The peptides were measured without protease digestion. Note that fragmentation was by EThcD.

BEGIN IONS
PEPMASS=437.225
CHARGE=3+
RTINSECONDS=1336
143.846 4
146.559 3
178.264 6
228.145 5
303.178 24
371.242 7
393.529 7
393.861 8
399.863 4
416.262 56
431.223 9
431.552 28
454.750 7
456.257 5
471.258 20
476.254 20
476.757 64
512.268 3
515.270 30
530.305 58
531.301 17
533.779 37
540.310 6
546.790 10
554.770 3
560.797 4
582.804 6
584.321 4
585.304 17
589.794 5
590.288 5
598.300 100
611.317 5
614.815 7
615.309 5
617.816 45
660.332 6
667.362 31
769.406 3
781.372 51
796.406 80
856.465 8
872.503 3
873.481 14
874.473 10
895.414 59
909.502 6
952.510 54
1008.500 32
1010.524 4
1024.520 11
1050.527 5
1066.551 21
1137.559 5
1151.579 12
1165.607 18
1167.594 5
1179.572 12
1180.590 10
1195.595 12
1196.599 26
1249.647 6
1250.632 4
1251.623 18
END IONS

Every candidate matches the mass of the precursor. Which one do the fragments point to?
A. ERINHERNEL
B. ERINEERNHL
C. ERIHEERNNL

(A)
How many b, y, c and z ions match? 18 for A, 11 for B and 9 for C.

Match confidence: near certain, 99%
Identified fragments:
mz,ion
598.300,c9 2+
796.406,c6
476.757,c7 2+
895.414,z7
530.305,c4
416.262,c3
952.510,c7
781.372,z6
533.779,c8 2+
1008.500,z8
667.362,c5
515.270,z4
431.552,parent-NH3 3+
303.178,c2
1066.551,c8
1165.607,z9+H
1195.595,c9
1024.520,y8
431.223,parent-H2O 3+
371.242,a3
582.804,z9 2+
660.332,y5